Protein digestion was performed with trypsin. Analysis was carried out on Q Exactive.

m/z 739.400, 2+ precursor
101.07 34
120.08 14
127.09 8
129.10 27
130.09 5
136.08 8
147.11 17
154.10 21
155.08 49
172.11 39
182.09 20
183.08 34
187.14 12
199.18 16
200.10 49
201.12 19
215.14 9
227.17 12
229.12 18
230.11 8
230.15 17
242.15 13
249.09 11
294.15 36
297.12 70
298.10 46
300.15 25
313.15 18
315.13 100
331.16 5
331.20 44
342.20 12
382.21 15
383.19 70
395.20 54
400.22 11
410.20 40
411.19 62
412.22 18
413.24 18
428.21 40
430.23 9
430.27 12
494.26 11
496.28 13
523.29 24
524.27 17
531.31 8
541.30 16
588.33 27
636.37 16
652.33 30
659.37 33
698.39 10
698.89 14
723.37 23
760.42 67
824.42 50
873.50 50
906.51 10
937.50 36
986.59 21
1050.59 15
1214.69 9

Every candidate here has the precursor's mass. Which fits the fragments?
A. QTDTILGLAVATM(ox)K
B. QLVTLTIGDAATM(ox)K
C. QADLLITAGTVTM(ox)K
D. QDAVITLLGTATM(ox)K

Result: C, QADLLITAGTVTM(ox)K.

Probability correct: 99%
Assignments: {"147.11": "y1", "294.15": "y2", "395.20": "y3", "494.26": "y4", "652.33": "y6", "723.37": "y7", "824.42": "y8", "937.50": "y9", "1050.59": "y10", "200.10": "b2", "315.13": "b3", "428.21": "b4", "541.30": "b5", "129.10": "y1-H2O", "130.09": "y1-NH3", "230.15": "y2-CH4SO", "331.20": "y3-CH4SO", "430.27": "y4-CH4SO", "531.31": "y5-CH4SO", "588.33": "y6-CH4SO", "659.37": "y7-CH4SO", "760.42": "y8-CH4SO", "873.50": "y9-CH4SO", "986.59": "y10-CH4SO", "1214.69": "y12-CH4SO", "182.09": "b2-H2O", "183.08": "b2-NH3", "297.12": "b3-H2O", "298.10": "b3-NH3", "410.20": "b4-H2O", "411.19": "b4-NH3", "523.29": "b5-H2O", "524.27": "b5-NH3", "636.37": "b6-H2O", "101.07": "a1", "172.11": "a2", "400.22": "a4", "187.14": "int(IT-CO)", "199.18": "int(LL-CO)", "201.12": "int(TV)", "215.14": "int(IT)", "227.17": "int(LL)", "229.12": "int(DL)", "230.11": "int(TAG)", "249.09": "int(TM(ox))", "300.15": "int(ADL)", "331.16": "int(TAGT)", "342.20": "int(DLL)", "413.24": "int(ADLL)"}